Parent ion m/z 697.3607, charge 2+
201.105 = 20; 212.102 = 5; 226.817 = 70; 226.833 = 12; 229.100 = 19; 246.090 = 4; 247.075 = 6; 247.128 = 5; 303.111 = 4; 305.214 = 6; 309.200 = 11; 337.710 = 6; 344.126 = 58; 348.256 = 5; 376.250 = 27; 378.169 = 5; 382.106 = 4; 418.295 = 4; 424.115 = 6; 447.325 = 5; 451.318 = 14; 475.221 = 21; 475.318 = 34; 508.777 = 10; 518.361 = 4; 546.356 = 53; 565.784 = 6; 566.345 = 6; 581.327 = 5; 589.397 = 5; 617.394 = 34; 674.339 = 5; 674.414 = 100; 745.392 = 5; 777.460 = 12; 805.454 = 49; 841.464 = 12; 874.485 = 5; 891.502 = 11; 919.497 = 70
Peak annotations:
mz,ion
247.128,y2
378.169,y3
475.221,y4
376.250,b1
475.318,b2
546.356,b3
617.394,b4
674.414,b5
805.454,b6
919.497,b7
348.256,a1
447.325,a2
518.361,a3
589.397,a4
777.460,a6
891.502,a7
201.105,PM-28 internal
212.102,NP internal
229.100,PM internal
246.090,MN internal
247.075,MD internal
303.111,GMN internal
344.126,PMD internal
305.214,tag ion
Sequences that fit:
1. (+304.21)-AVAAGMNPMDL: 0.99
Mods: a TMTpro tag on the N-terminus
Calculated mass: 1392.7066 Da
Precursor error: +0.2 ppm

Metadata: The protein sample was treated with trypsin for digestion. Spectra from Orbitrap Fusion Lumos.